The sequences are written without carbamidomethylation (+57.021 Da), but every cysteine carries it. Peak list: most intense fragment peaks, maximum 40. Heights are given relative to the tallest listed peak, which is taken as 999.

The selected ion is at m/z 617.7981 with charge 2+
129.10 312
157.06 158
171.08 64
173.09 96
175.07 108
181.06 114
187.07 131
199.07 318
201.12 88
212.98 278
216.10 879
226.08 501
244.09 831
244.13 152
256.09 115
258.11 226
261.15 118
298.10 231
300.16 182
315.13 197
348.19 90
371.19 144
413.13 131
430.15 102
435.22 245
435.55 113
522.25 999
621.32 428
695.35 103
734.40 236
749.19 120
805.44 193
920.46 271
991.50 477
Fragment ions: 522.25 y(5); 216.10 a(2); 244.09 b(2); 226.08 b(2)-H2O; 991.50 y(10); 621.32 y(6); 129.10 y(1)-H2O; 920.46 y(9); 435.22 y(4); 734.40 y(7); 298.10 b(3)-NH3; 258.11 internal ADA; 315.13 b(3); 805.44 y(8); 300.16 internal DAL; 157.06 internal SS-H2O; 244.13 y(2)-NH3; 371.19 internal ADAL; 413.13 b(4)-NH3; 187.07 internal AD; 261.15 y(2); 175.07 internal SS; 430.15 b(4); 348.19 y(3)
Shortlist:
- NEADALVSSSNK | 0.99
Calculated mass: 1233.5837 Da; Bonds covered: 9 of 11; Precursor neutral mass: 1233.582 Da; Stretches of unproven order: N1-E2, N11-K12

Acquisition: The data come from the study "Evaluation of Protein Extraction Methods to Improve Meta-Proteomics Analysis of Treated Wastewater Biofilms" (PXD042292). The study compares protein extraction methods for metaproteomics of reclaimed water biofilms. Six methods (B-PER, RIPA, PreOmics, SDS, AllPrep, Urea) were tested on a mixed culture of four bacteria, and the best four were then applied to non-chlorinated and chlorinated treated wastewater effluent biofilms. Digestion was done with trypsin. Measured on Q Exactive HF.